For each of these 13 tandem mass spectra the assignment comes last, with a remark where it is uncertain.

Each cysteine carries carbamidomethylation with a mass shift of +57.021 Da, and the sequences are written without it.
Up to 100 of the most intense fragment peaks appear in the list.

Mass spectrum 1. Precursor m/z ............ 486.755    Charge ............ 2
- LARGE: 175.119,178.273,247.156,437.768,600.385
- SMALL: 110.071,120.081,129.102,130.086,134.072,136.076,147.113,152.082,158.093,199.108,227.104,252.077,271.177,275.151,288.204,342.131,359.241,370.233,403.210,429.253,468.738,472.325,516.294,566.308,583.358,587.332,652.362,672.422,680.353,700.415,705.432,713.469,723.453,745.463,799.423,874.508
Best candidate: no confident match

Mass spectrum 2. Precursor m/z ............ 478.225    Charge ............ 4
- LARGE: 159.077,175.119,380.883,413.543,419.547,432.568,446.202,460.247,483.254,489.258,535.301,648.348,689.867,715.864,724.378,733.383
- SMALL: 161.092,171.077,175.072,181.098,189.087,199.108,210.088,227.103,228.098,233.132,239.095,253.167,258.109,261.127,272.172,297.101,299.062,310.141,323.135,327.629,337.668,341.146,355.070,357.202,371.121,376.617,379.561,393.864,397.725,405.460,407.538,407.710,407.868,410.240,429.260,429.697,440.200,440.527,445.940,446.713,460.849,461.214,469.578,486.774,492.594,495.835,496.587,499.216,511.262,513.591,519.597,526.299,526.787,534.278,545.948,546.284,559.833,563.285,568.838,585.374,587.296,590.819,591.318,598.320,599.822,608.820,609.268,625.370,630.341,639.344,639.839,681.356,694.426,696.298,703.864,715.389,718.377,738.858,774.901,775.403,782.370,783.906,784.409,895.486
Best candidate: ASSTST[Phospho]PEPTRKPWER, probability 0.98
Interpreted peaks: 175.119: y1+ | 587.296: y4+ | 715.389: y5+ | 486.774: y7++ | 535.301: y8++ | 357.202: y8+++ | 599.822: y9++ | 648.348: y10++ | 432.568: y10+++ | 738.858: y11++ | 782.370: y12++ | 159.077: b2+ | 526.299: y8-H2O++ | 526.787: y8-NH3++ | 590.819: y9-H2O++ | 639.344: y10-H2O++ | 639.839: y10-NH3++ | 689.867: y11-H3PO4++ | 733.383: y12-H3PO4++ | 783.906: y13-H3PO4++ | 228.098: b3-H2O+ | 591.318: y9-H2O++ isotope | 784.409: y13-H3PO4++ isotope

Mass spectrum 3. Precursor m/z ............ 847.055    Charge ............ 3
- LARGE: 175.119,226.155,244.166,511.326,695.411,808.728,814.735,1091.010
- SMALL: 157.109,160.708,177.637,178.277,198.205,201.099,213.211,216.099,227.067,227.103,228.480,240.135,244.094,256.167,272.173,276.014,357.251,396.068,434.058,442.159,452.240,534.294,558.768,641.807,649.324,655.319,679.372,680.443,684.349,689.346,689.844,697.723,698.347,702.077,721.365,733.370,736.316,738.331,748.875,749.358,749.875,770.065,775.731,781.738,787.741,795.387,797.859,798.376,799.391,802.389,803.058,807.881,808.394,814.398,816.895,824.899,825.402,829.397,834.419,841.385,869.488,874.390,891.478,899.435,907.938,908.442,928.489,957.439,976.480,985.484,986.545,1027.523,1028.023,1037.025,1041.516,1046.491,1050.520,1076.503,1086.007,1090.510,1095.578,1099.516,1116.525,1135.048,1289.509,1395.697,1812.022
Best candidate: no reliable match

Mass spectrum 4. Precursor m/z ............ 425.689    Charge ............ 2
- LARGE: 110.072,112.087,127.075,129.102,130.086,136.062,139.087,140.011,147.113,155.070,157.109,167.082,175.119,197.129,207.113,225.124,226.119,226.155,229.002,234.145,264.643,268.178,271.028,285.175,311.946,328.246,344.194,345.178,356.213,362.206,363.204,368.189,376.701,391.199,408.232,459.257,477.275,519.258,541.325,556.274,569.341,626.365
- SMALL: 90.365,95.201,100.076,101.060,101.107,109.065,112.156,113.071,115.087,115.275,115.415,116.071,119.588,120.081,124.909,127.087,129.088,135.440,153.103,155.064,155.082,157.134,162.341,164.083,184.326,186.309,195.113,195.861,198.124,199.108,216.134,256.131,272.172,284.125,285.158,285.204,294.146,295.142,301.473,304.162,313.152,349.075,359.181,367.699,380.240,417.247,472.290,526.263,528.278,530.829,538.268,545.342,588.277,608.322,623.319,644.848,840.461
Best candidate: KS[Phospho]SSFSK, probability 0.45; or KSS[Phospho]SFSK, probability 0.40; or KSSS[Phospho]FSK, probability 0.10
Interpreted peaks (best match): 147.113: y1+ | 234.145: y2+ | 129.102: y1-H2O+ | 130.086: y1-NH3+ | 216.134: y2-H2O+ | 363.204: y3-H2O+ | 226.119: y4-NH3++ | 538.268: y5-NH3+ | 198.124: b2-H3PO4+ | 285.158: b3-H3PO4+ | 519.258: b5-H3PO4+ | 101.107: a1+ | 376.701: precursor-H3PO4++ | 120.081: imm. F

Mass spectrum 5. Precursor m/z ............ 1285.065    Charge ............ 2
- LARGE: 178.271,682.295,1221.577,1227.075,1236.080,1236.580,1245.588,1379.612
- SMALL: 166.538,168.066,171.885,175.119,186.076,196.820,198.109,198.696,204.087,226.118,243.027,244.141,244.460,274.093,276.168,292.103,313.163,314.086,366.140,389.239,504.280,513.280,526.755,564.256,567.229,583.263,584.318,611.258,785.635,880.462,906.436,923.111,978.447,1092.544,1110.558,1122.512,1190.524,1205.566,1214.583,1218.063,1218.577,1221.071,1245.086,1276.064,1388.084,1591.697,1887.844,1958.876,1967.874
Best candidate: RSS[Phospho]TVAPAQPDGAESEWTDVETR, probability 0.70; or RS[Phospho]STVAPAQPDGAESEWTDVETR, probability 0.15; or RSST[Phospho]VAPAQPDGAESEWTDVETR, probability 0.10
Interpreted peaks (best match): 175.119: y1+ | 276.168: y2+ | 504.280: y4+ | 906.436: y7+ | 1122.512: y9+ | 1379.612: y12+ | 1591.697: y14+ | 1887.844: y17+ | 1958.876: y18+ | 244.141: b2+ | 611.258: b5+ | 682.295: b6+ | 978.447: b9+ | 1190.524: b11+ | 313.163: b3-H3PO4+ | 513.280: b5-H3PO4+ | 584.318: b6-H3PO4+ | 880.462: b9-H3PO4+ | 1092.544: b11-H3PO4+ | 1967.874: b19-H3PO4+ | 583.263: a5+ | 1236.080: precursor-H3PO4++ | 1276.064: precursor-H2O++ | 1236.580: precursor-H3PO4++ isotope

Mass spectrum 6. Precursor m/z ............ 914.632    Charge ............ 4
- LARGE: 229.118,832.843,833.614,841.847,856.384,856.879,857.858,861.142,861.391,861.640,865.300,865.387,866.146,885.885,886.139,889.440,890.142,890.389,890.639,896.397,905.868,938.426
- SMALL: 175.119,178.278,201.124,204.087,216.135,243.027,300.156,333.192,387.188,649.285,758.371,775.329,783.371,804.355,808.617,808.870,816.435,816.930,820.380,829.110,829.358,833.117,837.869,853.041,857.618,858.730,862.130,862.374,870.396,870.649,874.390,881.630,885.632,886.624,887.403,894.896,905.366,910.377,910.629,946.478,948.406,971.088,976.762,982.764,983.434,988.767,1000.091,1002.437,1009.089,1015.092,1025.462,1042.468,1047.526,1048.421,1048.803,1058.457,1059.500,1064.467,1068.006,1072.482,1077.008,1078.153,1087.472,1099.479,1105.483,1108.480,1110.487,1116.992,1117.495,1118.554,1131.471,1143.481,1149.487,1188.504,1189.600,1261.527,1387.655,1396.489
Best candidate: IDASKNEEDEGHSNSS[Phospho]PRHS[Phospho]EAATAQREEWK, probability 0.75; or IDASKNEEDEGHS[Phospho]NSSPRHS[Phospho]EAATAQREEWK, probability 0.15
Interpreted peaks (best match): 333.192: y2+ | 946.478: y7+ | 1047.526: y8+ | 1118.554: y9+ | 1189.600: y10+ | 938.426: y15++ | 857.618: y29++++ | 229.118: b2+ | 300.156: b3+ | 387.188: b4+ | 758.371: b7+ | 887.403: b8+ | 1002.437: b9+ | 1131.471: b10+ | 1188.504: b11+ | 1387.655: y12-H3PO4+ | 889.440: y15-H3PO4++ | 1116.992: y19-H3PO4++ | 870.396: b8-NH3+ | 841.847: b16-H3PO4++ | 890.389: b17-H3PO4++ | 201.124: a2+ | 890.142: precursor-H3PO4++++ | 910.377: precursor-NH3++++ | 857.858: y29++++ isotope | 910.629: precursor-NH3++++ isotope | 1117.495: y19-H3PO4++ isotope

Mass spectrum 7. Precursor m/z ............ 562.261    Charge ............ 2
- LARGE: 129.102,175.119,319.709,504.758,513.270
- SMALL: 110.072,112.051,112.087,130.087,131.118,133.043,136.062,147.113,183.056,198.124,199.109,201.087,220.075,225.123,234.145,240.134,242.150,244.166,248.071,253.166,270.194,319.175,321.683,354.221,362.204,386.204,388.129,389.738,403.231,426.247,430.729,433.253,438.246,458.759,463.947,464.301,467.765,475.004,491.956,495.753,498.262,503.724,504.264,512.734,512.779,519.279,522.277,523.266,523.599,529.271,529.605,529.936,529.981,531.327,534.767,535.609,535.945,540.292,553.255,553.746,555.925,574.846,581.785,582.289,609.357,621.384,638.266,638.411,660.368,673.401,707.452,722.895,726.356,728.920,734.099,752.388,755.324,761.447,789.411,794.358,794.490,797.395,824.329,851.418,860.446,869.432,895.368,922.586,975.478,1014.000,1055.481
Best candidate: no reliable match

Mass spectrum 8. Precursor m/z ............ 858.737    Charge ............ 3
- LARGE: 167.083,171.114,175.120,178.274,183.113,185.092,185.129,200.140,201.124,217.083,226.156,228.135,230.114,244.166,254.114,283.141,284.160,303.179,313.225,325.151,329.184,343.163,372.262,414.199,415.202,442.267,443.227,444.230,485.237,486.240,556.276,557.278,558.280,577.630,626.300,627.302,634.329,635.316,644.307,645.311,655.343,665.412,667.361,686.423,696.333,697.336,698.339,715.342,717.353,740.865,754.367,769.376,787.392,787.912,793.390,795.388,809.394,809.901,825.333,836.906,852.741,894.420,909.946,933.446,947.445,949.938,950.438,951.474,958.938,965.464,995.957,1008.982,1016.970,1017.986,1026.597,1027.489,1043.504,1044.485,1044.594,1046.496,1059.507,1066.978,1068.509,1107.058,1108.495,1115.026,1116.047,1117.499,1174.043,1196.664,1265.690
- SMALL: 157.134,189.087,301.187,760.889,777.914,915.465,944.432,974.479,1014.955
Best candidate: GGLLTSEEDSGFSTS[Phospho]PKDNSLPKK, probability 0.90; or GGLLTSEEDSGFST[Phospho]SPKDNSLPKK, probability 0.05
Interpreted peaks (best match): 372.262: y3+ | 686.423: y6+ | 1026.597: y9+ | 793.390: y14++ | 836.906: y15++ | 894.420: y16++ | 958.938: y17++ | 1066.978: y19++ | 1117.499: y20++ | 1174.043: y21++ | 228.135: b3+ | 442.267: b5+ | 787.392: b8+ | 1196.664: y11-H3PO4+ | 787.912: y15-H3PO4++ | 909.946: y17-H3PO4++ | 949.938: y17-H2O++ | 950.438: y17-NH3++ | 974.479: y18-H3PO4++ | 1014.955: y18-NH3++ | 1017.986: y19-H3PO4++ | 1068.509: y20-H3PO4++ | 1108.495: y20-H2O++ | 769.376: b8-H2O+ | 200.140: a3+ | 852.741: precursor-H2O+++ | 655.343: int. PKDNSL

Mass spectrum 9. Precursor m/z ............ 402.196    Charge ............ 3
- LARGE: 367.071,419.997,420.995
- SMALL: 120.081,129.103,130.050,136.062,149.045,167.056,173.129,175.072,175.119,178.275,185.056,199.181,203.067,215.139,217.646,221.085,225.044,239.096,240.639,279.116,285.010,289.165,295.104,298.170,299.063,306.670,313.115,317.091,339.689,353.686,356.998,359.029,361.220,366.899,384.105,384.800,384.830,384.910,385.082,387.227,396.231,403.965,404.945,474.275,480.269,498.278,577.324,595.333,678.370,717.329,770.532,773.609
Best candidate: no reliable match

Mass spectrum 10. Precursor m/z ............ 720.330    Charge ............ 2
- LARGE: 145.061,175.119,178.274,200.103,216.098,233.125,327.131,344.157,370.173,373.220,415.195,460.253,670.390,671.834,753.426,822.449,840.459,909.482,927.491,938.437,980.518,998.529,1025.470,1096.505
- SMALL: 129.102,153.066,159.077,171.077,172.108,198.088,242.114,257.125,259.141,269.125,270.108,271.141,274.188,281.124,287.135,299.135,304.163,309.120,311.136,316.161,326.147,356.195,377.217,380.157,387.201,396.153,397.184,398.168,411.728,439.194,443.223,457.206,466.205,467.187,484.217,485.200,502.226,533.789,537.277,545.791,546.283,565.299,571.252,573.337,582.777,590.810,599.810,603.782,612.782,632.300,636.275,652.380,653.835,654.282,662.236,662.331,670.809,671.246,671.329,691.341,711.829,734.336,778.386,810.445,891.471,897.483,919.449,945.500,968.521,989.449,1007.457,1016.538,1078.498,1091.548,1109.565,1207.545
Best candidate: SGAQASST[Phospho]PLSPTR, probability 0.99
Interpreted peaks: 175.119: y1+ | 373.220: y3+ | 460.253: y4+ | 573.337: y5+ | 670.390: y6+ | 938.437: y8+ | 1025.470: y9+ | 1096.505: y10+ | 612.782: y11++ | 145.061: b2+ | 216.098: b3+ | 344.157: b4+ | 415.195: b5+ | 502.226: b6+ | 259.141: y2-NH3+ | 356.195: y3-NH3+ | 443.223: y4-NH3+ | 652.380: y6-H2O+ | 753.426: y7-H3PO4+ | 377.217: y7-H3PO4++ | 840.459: y8-H3PO4+ | 927.491: y9-H3PO4+ | 1007.457: y9-H2O+ | 998.529: y10-H3PO4+ | 1078.498: y10-H2O+ | 1207.545: y11-NH3+ | 603.782: y11-H2O++ | 198.088: b3-H2O+ | 326.147: b4-H2O+ | 327.131: b4-NH3+ | 397.184: b5-H2O+ | 398.168: b5-NH3+ | 484.217: b6-H2O+ | 485.200: b6-NH3+ | 571.252: b7-H2O+ | 316.161: a4+ | 387.201: a5+ | 159.077: int. AS | 172.108: int. AQ-CO | 200.103: int. AQ | 257.125: int. GAQ | 269.125: int. QAS-H2O | 271.141: int. AQA | 287.135: int. QAS

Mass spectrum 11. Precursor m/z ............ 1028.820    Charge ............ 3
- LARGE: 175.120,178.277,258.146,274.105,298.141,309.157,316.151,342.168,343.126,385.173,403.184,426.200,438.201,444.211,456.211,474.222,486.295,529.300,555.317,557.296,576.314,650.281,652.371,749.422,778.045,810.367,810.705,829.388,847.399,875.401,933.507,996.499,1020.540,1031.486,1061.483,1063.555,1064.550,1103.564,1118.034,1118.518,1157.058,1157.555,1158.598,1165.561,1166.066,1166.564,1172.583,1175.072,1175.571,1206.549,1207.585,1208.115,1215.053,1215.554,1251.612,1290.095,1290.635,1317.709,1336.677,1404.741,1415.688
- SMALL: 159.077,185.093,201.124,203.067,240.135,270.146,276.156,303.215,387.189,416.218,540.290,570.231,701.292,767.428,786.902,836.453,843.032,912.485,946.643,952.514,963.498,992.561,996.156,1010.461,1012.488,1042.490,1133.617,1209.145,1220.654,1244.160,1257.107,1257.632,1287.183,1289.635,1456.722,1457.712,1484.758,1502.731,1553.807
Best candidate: DSISAVSSEKVS[Phospho]PSKSPSLSPSPPS[Phospho]PLEK, probability 0.75; or DSISAVSSEKVSPS[Phospho]KSPSLSPSPPS[Phospho]PLEK, probability 0.10
Interpreted peaks (best match): 276.156: y2+ | 486.295: y4+ | 847.399: y7+ | 1031.486: y9+ | 1118.518: y10+ | 1415.688: y13+ | 1502.731: y14+ | 203.067: b2+ | 316.151: b3+ | 403.184: b4+ | 474.222: b5+ | 1103.564: b11+ | 258.146: y2-H2O+ | 555.317: y5-H3PO4+ | 652.371: y6-H3PO4+ | 749.422: y7-H3PO4+ | 829.388: y7-H2O+ | 836.453: y8-H3PO4+ | 933.507: y9-H3PO4+ | 1020.540: y10-H3PO4+ | 1133.617: y11-H3PO4+ | 1220.654: y12-H3PO4+ | 1317.709: y13-H3PO4+ | 1404.741: y14-H3PO4+ | 298.141: b3-H2O+ | 385.173: b4-H2O+ | 456.211: b5-H2O+ | 1172.583: b12-H3PO4+ | 1484.758: b15-H3PO4+ | 875.401: b17-NH3++ | 1207.585: b24-H2O++ | 996.156: precursor-H3PO4+++ | 701.292: int. PPS[Phospho]PLE | 996.499: precursor-H3PO4+++ isotope

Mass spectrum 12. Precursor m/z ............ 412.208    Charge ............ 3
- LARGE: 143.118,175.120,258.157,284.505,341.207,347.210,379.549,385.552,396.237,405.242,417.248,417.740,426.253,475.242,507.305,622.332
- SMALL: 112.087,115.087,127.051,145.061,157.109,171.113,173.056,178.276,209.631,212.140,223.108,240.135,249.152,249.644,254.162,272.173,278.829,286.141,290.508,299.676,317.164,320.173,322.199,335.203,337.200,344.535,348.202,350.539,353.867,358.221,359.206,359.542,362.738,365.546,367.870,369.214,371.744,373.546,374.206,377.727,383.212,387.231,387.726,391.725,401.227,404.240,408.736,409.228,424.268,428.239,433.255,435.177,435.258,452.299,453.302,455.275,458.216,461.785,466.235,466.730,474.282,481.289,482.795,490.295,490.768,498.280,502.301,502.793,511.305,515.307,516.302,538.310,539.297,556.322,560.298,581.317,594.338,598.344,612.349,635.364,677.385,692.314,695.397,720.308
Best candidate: PAAPRERTT[Phospho]R, probability 0.55; or PAAPRERT[Phospho]TR, probability 0.40
Interpreted peaks (best match): 175.120: y1+ | 240.135: b3+ | 337.200: b4+ | 622.332: b6+ | 157.109: y1-H2O+ | 258.157: y2-H3PO4+ | 359.206: y3-H3PO4+ | 515.307: y4-H3PO4+ | 212.140: a3+ | 594.338: a6+ | 379.549: precursor-H3PO4+++ | 396.237: int. AAPR | 539.297: int. PRER | 112.087: imm. R-NH3 | 516.302: y4-H3PO4+ isotope

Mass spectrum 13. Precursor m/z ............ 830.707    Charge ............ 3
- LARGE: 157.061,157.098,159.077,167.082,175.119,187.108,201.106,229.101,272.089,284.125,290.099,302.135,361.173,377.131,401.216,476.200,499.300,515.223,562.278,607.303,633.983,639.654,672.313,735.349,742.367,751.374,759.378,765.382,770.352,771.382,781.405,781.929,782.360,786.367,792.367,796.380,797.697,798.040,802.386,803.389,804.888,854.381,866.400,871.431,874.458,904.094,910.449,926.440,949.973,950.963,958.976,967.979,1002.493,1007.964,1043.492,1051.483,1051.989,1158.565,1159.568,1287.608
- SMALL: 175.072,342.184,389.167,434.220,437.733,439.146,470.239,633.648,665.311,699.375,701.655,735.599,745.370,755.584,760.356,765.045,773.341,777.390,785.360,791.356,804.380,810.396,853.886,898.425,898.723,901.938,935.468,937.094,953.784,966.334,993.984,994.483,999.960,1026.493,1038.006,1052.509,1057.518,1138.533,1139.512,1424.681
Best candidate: SSDVSPPLGQHETGGS[Phospho]PSKQQMR, probability 0.95
Interpreted peaks: 175.119: y1+ | 434.220: y3+ | 562.278: y4+ | 874.458: y7+ | 437.733: y7++ | 1007.964: y18++ | 1051.483: y19++ | 175.072: b2+ | 290.099: b3+ | 389.167: b4+ | 476.200: b5+ | 1057.518: y10-H3PO4+ | 1287.608: y12-H3PO4+ | 1424.681: y13-H3PO4+ | 910.449: y17-H3PO4++ | 958.976: y18-H3PO4++ | 1002.493: y19-H3PO4++ | 157.061: b2-H2O+ | 272.089: b3-H2O+ | 765.382: b8-H2O+ | 361.173: a4+ | 284.125: int. SDV-H2O | 302.135: int. SDV | 1051.989: y19++ isotope

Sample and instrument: Species in the dataset: Saccharomyces cerevisiae and Homo sapiens. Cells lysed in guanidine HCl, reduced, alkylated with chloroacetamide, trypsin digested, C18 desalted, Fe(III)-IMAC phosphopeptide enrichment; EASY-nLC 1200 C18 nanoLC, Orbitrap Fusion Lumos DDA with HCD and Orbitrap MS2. For these measurements the instrument was Orbitrap Fusion Lumos.